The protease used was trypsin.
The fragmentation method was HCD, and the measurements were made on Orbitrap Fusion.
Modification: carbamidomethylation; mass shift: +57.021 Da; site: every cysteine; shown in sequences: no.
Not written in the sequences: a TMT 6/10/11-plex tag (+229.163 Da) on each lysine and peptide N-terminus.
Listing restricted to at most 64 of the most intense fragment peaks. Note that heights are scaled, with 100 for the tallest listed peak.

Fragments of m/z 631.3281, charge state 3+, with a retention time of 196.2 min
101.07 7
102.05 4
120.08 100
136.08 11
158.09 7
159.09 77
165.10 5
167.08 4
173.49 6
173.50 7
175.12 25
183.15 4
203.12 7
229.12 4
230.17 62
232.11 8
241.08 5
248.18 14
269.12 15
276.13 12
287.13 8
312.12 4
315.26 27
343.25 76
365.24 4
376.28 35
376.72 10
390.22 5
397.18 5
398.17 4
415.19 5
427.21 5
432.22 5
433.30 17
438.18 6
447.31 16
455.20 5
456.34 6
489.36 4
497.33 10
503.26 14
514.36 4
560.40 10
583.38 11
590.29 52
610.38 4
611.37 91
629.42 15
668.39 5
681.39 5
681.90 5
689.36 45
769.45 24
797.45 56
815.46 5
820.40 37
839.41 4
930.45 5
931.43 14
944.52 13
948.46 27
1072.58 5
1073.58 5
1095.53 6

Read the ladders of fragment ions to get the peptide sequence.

Precursor m/z 631.3281, charge 3+, neutral mass 1890.962 Da.

y series (read from the C-terminus; start 19.018, water plus a proton):
y1 175.12: +156.10 = R
y3 432.22: +257.10 = tentatively A + W, or C(+57.02) + P, or E + Q, order unknown
y4 503.26: +71.04 = A
y5 590.29: +87.03 = S
y6 689.36: +99.07 = V
y7 820.40: +131.04 = M
y8 948.46: +128.06 = Q
y9 1095.53: +147.07 = F
Taking the last y ion from MH+ leaves 796.44 = an unresolved gap

b ions read from the N-terminal end; the starting point is a proton (1.007):
b1 343.25: +342.24 = L/I with the terminal +229.16
b3 497.33: +154.08 = tentatively G + P, order unknown
b4 611.37: +114.04 = N
b5 797.45: +186.08 = W
b6 944.52: +147.07 = F
b7 1072.58: +128.06 = Q

The steps fix L<154.08>NWFQMVSA<257.10>R, where a mass stands for residues that they leave open. I and L are not distinguished.

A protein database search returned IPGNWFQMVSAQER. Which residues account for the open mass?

- PG: calculated 154.074, observed 154.08
- QE: calculated 257.101, observed 257.10
Peptide mass: 1890.961 Da (calculated).

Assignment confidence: 99%
Fragment ions:
Imm-Q: 101.07
Imm-E: 102.05
Imm-F: 120.08
y1-17: 158.09
Imm-W: 159.09
y1: 175.12
whole tag: 230.17
int(PGN): 269.12
int(FQ): 276.13
y2-17: 287.13
a1: 315.26
b1: 343.25
y3-17: 415.19
y3: 432.22
int(PGNW): 455.20
b3: 497.33
y4: 503.26
a4: 583.38
y5: 590.29
b4: 611.37
y6: 689.36
a5: 769.45
b5: 797.45
y7: 820.40
y8-18: 930.45
y8-17: 931.43
b6: 944.52
y8: 948.46
b7: 1072.58
b7 M+1: 1073.58
y9: 1095.53